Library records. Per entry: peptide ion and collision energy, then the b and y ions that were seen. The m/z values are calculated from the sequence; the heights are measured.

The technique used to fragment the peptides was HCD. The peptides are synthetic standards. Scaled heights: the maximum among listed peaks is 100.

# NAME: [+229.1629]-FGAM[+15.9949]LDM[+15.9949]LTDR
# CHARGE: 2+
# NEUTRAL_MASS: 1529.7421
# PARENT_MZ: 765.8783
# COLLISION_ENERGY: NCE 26
mass Relative ion
175.119 100 y1
377.239 43 b1
505.297 14 b3
651.313 86 y5
652.333 29 b4
880.444 86 b6
1356.638 29 b10
END

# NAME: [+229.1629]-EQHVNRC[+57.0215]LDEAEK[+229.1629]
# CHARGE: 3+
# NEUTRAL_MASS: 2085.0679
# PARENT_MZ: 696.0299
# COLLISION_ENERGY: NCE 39
mass Relative ion
312.669 8 b3++
359.213 62 b1
376.276 38 y1
487.271 15 b2
497.275 15 b6++
505.318 15 y2
576.355 23 y3
624.330 23 b3
625.324 8 y8++
682.346 8 y9++
691.346 100 b9++
705.398 62 y4
723.399 15 b4
755.867 15 b10++
800.409 15 y11++
820.425 15 y5
855.907 15 b12++
864.438 15 y12++
END

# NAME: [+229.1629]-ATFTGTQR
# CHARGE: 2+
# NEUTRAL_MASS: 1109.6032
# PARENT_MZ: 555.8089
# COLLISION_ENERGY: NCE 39
mass Relative ion
175.119 100 y1
301.207 38 b1
402.255 29 b2
461.247 10 y4
549.323 26 b3
562.294 16 y5
650.371 30 b4
707.393 49 b5
709.363 16 y6
808.440 31 b6
810.410 37 y7
936.499 25 b7
END

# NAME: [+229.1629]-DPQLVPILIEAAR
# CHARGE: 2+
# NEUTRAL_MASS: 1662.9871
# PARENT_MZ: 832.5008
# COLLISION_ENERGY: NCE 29
mass Relative ion
175.119 8 y1
317.193 11 y3
345.197 100 b1
442.250 2 b2
446.236 1 y4
570.308 7 b3
660.406 7 y12++
683.393 15 b4
782.461 44 b5
882.541 48 y8
981.609 11 y9
1094.693 7 y10
1105.682 4 b8
1218.766 2 b9
1319.805 74 y12
1347.808 4 b10
1418.846 2 b11
1489.883 3 b12
END

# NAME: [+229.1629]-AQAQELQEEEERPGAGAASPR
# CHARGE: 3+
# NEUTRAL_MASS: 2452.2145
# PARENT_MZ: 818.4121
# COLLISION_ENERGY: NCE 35
mass Relative ion
175.119 17 y1
272.172 17 y2
301.207 30 b1
359.204 6 y3
392.209 8 y9++
429.266 33 b2
430.241 4 y4
470.260 30 y10++
500.303 21 b3
534.781 35 y11++
558.299 11 y6
599.302 20 y12++
628.362 30 b4
663.823 23 y13++
686.358 10 y8
728.345 4 y14++
757.404 64 b5
783.411 100 y9
792.374 7 y15++
835.913 23 b12++
848.916 24 y16++
870.488 31 b6
913.437 11 y17++
939.512 2 y10
976.979 4 b16++
977.467 10 y18++
998.547 25 b7
1012.498 11 b17++
1012.985 32 y19++
1048.016 8 b18++
1077.015 19 y20++
1091.532 21 b19++
1127.589 16 b8
1140.059 15 b20++
1256.632 10 b9
1385.675 13 b10
1514.717 11 b11
END

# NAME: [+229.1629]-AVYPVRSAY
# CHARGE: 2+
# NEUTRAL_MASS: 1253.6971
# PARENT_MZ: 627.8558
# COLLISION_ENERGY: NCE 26
mass Relative ion
182.081 16 y1
253.118 11 y2
301.207 51 b1
340.150 9 y3
400.276 56 b2
458.284 88 b6++
501.800 35 b7++
537.319 53 b8++
563.339 100 b3
692.373 68 y6
759.460 37 b5
855.436 81 y7
954.504 82 y8
END

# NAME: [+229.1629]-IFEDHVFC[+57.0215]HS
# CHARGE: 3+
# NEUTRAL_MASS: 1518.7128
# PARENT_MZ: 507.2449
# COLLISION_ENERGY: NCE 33
mass Relative ion
243.109 28 y2
343.254 19 b1
393.671 8 y6++
403.139 14 y3
436.229 90 b5++
485.763 38 b6++
490.323 8 b2
550.208 20 y4
559.298 16 b7++
619.365 24 b3
639.313 5 b8++
649.276 19 y5
734.392 100 b4
871.451 13 b5
END

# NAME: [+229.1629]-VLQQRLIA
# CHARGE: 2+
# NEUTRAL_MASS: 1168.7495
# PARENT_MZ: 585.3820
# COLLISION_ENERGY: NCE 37
mass Relative ion
203.139 11 y2
329.239 52 b1
427.774 100 b5++
442.323 45 b2
484.316 37 b6++
540.858 36 b7++
570.381 55 b3
600.383 9 y5
698.440 18 b4
728.441 17 y6
841.525 52 y7
END